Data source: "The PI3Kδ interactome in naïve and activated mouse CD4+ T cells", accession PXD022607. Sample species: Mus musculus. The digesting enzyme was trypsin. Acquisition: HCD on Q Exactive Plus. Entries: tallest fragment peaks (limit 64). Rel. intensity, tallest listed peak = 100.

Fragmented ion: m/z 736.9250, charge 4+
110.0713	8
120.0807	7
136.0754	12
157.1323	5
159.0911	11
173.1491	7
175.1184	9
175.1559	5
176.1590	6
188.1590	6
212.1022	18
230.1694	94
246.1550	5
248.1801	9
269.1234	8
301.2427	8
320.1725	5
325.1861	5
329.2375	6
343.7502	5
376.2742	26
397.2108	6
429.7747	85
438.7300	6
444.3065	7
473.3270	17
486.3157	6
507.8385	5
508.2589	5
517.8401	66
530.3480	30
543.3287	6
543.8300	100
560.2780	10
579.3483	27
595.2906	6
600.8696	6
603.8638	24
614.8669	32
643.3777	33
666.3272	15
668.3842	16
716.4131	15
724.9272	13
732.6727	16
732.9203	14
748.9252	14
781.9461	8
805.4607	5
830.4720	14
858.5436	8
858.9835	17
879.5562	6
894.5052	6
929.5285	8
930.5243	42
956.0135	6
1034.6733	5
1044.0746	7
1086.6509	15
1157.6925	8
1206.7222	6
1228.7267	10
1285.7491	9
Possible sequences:
* [TMT6plex]-VK[TMT6plex]GDLDAAGPNLEGDFK[TMT6plex]GPK[TMT6plex]: 99%
Mods: a TMT 6/10/11-plex tag on the N-terminus, a TMT 6/10/11-plex tag on K2, a TMT 6/10/11-plex tag on K17 and a TMT 6/10/11-plex tag on K20; Molecular formula: C121[13C]16H222N28[15N]4O38; Calculated monoisotopic mass: 2943.6841 Da; Precursor mass error: -4.5 ppm; Explained intensity: 80%; Measured neutral mass: 2943.671 Da
Identified fragments: 376.2742 = y(1); 473.3270 = y(2); 530.3480 = y(3); 444.3065 = y(4)++; 1034.6733 = y(5); 517.8401 = y(5)++; 1206.7222 = y(7); 603.8638 = y(7)++; 668.3842 = y(8)++; 724.9272 = y(9)++; 781.9461 = y(10)++; 830.4720 = y(11)++; 858.9835 = y(12)++; 894.5052 = y(13)++; 1044.0746 = y(16)++; 329.2375 = b(1); 343.7502 = b(2)++; 858.5436 = b(4); 429.7747 = b(4)++; 486.3157 = b(5)++; 1086.6509 = b(6); 543.8300 = b(6)++; 1157.6925 = b(7); 579.3483 = b(7)++; 1228.7267 = b(8); 614.8669 = b(8)++; 1285.7491 = b(9); 643.3777 = b(9)++; 748.9252 = b(11)++; 805.4607 = b(12)++; 956.0135 = b(15)++; 716.4131 = y(9)-NH3++; 301.2427 = a(1); 732.6727 = precursor-NH3++++; 212.1022 = internal PN; 269.1234 = internal GPN; 325.1861 = internal PNL; 120.0807 = imm. F; 230.1694 = cleaved tag; 732.9203 = precursor-NH3++++ 13C